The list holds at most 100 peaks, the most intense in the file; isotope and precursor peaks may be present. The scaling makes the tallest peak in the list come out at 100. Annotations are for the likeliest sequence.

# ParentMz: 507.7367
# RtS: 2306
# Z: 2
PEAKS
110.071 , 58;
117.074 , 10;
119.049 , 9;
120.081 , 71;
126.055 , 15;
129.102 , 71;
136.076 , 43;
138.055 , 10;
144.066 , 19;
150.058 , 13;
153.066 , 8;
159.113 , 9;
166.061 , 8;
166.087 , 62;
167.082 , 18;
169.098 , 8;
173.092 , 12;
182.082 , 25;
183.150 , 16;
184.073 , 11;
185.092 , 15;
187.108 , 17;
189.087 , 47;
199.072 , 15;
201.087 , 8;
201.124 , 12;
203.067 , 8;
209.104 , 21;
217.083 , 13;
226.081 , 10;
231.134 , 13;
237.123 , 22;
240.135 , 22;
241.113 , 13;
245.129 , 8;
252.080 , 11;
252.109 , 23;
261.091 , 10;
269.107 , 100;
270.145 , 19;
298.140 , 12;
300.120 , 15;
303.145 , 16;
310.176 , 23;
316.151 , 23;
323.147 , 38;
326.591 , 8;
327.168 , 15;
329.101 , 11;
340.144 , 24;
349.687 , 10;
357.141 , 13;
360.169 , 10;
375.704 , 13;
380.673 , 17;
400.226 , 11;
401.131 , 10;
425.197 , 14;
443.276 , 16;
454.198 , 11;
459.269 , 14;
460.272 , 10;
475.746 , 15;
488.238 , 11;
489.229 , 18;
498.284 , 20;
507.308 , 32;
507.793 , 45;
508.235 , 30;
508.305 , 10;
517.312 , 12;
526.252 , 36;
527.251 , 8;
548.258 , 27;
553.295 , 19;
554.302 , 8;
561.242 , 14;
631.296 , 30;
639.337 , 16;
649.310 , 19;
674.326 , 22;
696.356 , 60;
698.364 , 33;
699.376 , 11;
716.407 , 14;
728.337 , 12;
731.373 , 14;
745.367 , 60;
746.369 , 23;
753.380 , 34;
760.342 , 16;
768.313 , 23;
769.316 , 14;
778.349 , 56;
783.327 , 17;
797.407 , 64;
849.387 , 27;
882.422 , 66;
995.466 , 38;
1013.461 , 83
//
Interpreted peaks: 166.09 [y(1)] | 237.12 [y(2)] | 252.11 [b(2)] | 323.15 [b(3)] | 548.26 [b(6)] | 649.31 [b(7)] | 778.35 [b(8)] | 849.39 [b(9)] | 425.20 [b(9)(2+)] | 631.30 [b(7)-H2O] | 316.15 [b(7)-H2O(2+)] | 760.34 [b(8)-H2O] | 380.67 [b(8)-H2O(2+)] | 327.17 [int PGAT] | 110.07 [Imm-H] | 120.08 [Imm-F]
Best hit: NHAPGATEAF [99%]
Modified residues: none
Elemental formula: C44H63N13O15
Theoretical neutral mass: 1013.4567 Da
Mass error: +2.2 ppm
Cleavages seen: 6 of 9
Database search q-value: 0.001
Source protein: DnaJ homolog subfamily B member 12 (DNAJB12, Q9NXW2)
Residues: 142-151
Taxon: Homo sapiens
Precursor neutral mass: 1013.459 Da

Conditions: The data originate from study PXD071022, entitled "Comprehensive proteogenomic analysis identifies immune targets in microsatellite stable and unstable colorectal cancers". Species: Homo sapiens. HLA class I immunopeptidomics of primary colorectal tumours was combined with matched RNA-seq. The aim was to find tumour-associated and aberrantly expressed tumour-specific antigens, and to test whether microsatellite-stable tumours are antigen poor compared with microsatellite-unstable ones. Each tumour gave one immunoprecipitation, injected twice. Sample details: material: primary tumor tissue (colon); clinical group: colorectal adenocarcinoma; extract: HLA class I peptides (W6/32 immunoprecipitation). Measurement was carried out with no protease digestion. Instrument = Orbitrap Ascend.